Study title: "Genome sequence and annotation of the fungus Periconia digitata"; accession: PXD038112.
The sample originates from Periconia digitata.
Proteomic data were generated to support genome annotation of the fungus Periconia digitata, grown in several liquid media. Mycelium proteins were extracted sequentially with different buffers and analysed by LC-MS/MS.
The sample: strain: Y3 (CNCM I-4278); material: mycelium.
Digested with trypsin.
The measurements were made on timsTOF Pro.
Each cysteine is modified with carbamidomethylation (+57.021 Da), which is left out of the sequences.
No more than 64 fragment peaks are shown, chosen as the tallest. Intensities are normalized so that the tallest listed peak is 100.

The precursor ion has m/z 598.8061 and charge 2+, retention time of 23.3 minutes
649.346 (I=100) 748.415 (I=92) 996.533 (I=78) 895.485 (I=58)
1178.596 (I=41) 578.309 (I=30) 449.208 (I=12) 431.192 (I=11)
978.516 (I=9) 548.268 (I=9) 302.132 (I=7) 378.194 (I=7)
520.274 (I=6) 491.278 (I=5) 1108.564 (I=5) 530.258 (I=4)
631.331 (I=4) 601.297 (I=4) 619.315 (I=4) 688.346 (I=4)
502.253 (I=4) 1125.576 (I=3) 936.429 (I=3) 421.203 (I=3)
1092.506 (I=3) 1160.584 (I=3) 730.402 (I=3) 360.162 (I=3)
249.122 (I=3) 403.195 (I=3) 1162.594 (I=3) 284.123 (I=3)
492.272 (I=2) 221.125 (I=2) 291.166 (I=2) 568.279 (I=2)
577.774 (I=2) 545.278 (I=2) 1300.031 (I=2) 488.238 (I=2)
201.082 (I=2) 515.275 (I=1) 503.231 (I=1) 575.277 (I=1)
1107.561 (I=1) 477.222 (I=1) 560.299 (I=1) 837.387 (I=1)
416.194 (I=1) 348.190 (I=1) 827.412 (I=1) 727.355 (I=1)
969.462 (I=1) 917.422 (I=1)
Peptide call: AETFVASLSGSK
Assignment confidence: confident, 99%
Mods: none
Chemical formula: C52H85N13O19
Theoretical neutral mass: 1195.6085 Da
Mass error: -9.0 ppm
Intensity explained: 84%
Protein: Malate dehydrogenase (PDIGIT_LOCUS6296, A0A9W4XIV3)
Species: Periconia digitata
Neutral mass: 1195.598 Da
Identified fragments:
ion	m/z
y3 +GSK	291.166
y4 +S	378.194
y5 +L	491.278
y6 +S	578.309
y7 +A	649.346
y8 +V	748.415
y9 +F	895.485
y10 +T	996.533
y11 +E	1125.576
b2 +AE	201.082
b3 +T	302.132
b4 +F	449.208
b5 +V	548.268
b6 +A	619.315
y6-18	560.299
y7-18	631.331
y8-18	730.402
y10-18	978.516
y11-18	1107.561
y11-17	1108.564
b3-18	284.123
b4-18	431.192
b5-18	530.258
b6-18	601.297
a4	421.203
a5	520.274
internal TF-28	221.125
internal TF	249.122
internal TFV	348.190